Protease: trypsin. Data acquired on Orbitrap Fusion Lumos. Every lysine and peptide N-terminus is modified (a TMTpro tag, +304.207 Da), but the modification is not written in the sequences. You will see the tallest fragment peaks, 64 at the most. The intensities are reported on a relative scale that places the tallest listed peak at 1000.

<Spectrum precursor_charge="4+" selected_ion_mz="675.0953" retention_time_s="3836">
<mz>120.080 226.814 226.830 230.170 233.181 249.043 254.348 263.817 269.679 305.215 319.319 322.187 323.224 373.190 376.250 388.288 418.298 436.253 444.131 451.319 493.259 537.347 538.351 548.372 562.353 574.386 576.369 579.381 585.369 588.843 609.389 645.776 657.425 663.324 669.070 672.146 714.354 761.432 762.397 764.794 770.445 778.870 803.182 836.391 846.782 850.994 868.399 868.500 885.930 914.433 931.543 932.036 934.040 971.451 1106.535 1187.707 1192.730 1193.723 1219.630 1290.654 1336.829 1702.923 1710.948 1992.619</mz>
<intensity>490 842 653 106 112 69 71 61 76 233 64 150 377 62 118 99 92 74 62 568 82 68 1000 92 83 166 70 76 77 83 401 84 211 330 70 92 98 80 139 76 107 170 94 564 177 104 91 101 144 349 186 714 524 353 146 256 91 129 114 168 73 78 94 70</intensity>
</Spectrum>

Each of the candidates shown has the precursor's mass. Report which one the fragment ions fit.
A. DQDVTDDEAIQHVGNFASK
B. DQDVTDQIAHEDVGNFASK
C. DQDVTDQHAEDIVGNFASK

Candidate B: DQDVTDQIAHEDVGNFASK. Matched fragment ions of the b and y series: 10 for A, 15 for B and 11 for C.

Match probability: 99%
Matched peaks: 120.080 -> imm(F); 269.679 -> y2 2+; 305.215 -> cleaved tag; 322.187 -> int. IAH; 451.319 -> y1; 538.351 -> y2; 609.389 -> y3; 663.324 -> b3; 714.354 -> b10 2+; 762.397 -> b4; 778.870 -> b11 2+; 836.391 -> b12 2+; 885.930 -> b13 2+; 914.433 -> b14 2+; 971.451 -> b15 2+; 1106.535 -> b7; 1219.630 -> b8; 1290.654 -> b9